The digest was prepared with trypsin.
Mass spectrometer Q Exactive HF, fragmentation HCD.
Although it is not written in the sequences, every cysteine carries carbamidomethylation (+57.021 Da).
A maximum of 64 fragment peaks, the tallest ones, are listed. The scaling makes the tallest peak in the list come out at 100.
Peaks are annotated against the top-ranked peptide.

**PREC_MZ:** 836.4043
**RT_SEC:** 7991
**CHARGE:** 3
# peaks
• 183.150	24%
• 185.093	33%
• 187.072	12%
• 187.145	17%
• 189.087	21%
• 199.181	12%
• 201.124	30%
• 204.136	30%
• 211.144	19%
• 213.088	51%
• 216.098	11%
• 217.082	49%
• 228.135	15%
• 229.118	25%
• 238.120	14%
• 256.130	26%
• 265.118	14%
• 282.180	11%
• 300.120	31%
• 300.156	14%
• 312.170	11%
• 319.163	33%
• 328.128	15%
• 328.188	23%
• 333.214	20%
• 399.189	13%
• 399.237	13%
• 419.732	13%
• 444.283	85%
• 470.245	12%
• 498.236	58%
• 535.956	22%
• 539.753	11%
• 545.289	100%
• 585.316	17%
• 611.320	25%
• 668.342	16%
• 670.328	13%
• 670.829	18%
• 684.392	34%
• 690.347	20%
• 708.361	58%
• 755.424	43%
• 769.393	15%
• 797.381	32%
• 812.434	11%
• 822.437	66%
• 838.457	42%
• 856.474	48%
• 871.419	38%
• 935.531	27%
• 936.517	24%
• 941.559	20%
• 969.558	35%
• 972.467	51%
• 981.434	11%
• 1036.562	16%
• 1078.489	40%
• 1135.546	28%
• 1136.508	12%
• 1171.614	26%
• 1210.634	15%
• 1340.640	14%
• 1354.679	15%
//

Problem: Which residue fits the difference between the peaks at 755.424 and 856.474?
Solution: The separation is 101.050, consistent with threonine (T) at residue mass 101.048.

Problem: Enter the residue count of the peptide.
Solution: A total of 22 residues.

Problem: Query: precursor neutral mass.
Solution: 2506.191 Da, i.e. (m/z − 1.00728) × 3.

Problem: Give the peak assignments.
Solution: 545.289 -> y5, 708.361 -> y6, 972.467 -> y8, 856.474 -> b7, 755.424 -> b6, 838.457 -> b7-H2O, 871.419 -> y7, 969.558 -> b8, 684.392 -> b5, 300.120 -> int PDS, 1135.546 -> y9, 1171.614 -> b10, 690.347 -> y6-H2O, 941.559 -> a8, 333.214 -> y3, 585.316 -> b4, 1210.634 -> b11-H2O, 1354.679 -> b13-H2O, 399.237 -> b3, 419.732 -> b7-H2O++, 399.189 -> int PDSV

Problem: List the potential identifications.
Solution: RLEWVATISDGGSYTYYPDSVK [confident, 99%]

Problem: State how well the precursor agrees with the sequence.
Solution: Against the calculated m/z of 836.4078, the error is -4.2 ppm.

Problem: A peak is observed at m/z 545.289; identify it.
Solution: At m/z 545.289: y5, corresponding to the last 5 residues (PDSVK), charge 1+.

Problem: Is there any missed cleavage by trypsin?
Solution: 1, after R1.

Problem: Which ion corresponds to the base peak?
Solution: The m/z 545.289 peak is y5, meaning the last 5 residues (PDSVK), charge 1+.